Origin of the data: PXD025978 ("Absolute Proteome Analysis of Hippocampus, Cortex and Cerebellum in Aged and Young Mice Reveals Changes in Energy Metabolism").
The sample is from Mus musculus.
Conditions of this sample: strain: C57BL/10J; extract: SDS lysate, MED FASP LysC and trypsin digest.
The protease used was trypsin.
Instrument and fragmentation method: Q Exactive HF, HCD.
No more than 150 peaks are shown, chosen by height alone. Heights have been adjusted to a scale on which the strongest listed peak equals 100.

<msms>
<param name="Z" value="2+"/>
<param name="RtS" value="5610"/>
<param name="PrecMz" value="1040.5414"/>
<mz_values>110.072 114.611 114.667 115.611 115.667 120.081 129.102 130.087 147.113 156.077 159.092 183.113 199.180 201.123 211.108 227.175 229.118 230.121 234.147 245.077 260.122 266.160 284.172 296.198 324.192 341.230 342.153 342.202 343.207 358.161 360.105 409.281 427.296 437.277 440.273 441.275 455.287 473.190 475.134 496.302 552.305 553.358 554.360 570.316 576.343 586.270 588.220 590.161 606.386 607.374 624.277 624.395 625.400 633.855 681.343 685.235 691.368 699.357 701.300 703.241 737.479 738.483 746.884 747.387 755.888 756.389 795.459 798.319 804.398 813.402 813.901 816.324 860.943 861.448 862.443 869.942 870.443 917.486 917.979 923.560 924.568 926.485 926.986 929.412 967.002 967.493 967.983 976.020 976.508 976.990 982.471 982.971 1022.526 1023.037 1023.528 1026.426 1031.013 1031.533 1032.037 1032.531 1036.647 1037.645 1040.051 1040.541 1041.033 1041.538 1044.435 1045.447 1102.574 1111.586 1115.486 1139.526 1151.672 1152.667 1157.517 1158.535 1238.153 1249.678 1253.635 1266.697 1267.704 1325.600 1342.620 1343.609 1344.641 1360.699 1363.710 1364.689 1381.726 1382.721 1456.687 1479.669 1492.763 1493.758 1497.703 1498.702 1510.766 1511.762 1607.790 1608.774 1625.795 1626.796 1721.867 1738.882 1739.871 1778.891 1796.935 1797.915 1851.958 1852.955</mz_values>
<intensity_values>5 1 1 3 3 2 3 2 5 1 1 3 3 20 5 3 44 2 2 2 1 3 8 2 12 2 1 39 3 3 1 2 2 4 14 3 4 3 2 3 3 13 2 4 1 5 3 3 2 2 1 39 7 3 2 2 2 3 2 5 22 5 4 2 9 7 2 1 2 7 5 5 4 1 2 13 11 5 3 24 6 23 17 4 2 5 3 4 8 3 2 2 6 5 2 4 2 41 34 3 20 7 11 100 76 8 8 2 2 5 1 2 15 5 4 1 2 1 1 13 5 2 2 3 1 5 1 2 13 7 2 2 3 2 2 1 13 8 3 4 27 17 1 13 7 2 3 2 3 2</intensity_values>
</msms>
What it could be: {"EVLLDEDDDLWIALRHK": 0.99}
Modifications: none
Molecular formula: C93H146N24O30
Monoisotopic mass: 2079.0637 Da
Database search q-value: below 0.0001
From protein: Syntaxin-binding protein 1 (Stxbp1, O08599)
Position in protein: 278-294
Observed mass: 2079.068 Da
Residues the ladder does not order: none
What each peak is: imm(H) at 110.072; y1-H2O at 129.102; y1-NH3 at 130.087; y1 at 147.113; imm(W) at 159.092; int LL-CO at 199.180; a2 at 201.123; b2-H2O at 211.108; int LL at 227.175; b2 at 229.118; b2 isotope at 230.121; int DE at 245.077; y2-H2O at 266.160; y2 at 284.172; b3-H2O at 324.192; int ALR at 341.230; b3 at 342.202; b3 isotope at 343.207; int LDE at 358.161; int DED at 360.105; a4 at 427.296; b4-H2O at 437.277; y3 at 440.273; y3 isotope at 441.275; b4 at 455.287; int LDED at 473.190; int DEDD at 475.134; b5-H2O at 552.305; y4 at 553.358; y4 isotope at 554.360; b5 at 570.316; y9++ at 576.343; y5-NH3 at 607.374; y5 at 624.395; y5 isotope at 625.400; y10++ at 633.855; b6-H2O at 681.343; y11++ at 691.368; b6 at 699.357; y6 at 737.479; y6 isotope at 738.483; y12-H2O++ at 746.884; y12-H2O++ isotope at 747.387; y12++ at 755.888; y12++ isotope at 756.389; y13-H2O++ at 804.398; y13++ at 813.402; y13++ isotope at 813.901; y14-H2O++ at 860.943; y14-H2O++ isotope at 861.448; y14++ at 869.942; y14++ isotope at 870.443; y15-H2O++ at 917.486; y15-H2O++ isotope at 917.979; y7 at 923.560; y7 isotope at 924.568; y15++ at 926.485; y15++ isotope at 926.986; b8 at 929.412; b16++ at 967.493; y16++ at 976.020; b9-H2O at 1026.426; parent-H2O++ at 1031.533; parent-H2O++ isotope at 1032.037; parent-H2O++ 2nd isotope at 1032.531; y8 at 1036.647; y8 isotope at 1037.645; parent++ at 1040.541; b9 at 1044.435; b9 isotope at 1045.447; y9 at 1151.672; y9 isotope at 1152.667; b10 at 1157.517; y10-NH3 at 1249.678; y10 at 1266.697; y10 isotope at 1267.704; b11-H2O at 1325.600; b11 at 1343.609; y11-H2O at 1363.710; y11-NH3 at 1364.689; y11 at 1381.726; y11 isotope at 1382.721; b12 at 1456.687; y12-H2O at 1492.763; y12-H2O isotope at 1493.758; y12 at 1510.766; y12 isotope at 1511.762; y13-H2O at 1607.790; y13-NH3 at 1608.774; y13 at 1625.795; y13 isotope at 1626.796; y14-NH3 at 1721.867; y14 at 1738.882; y14 isotope at 1739.871; b15-H2O at 1778.891; y15 at 1851.958; y15 isotope at 1852.955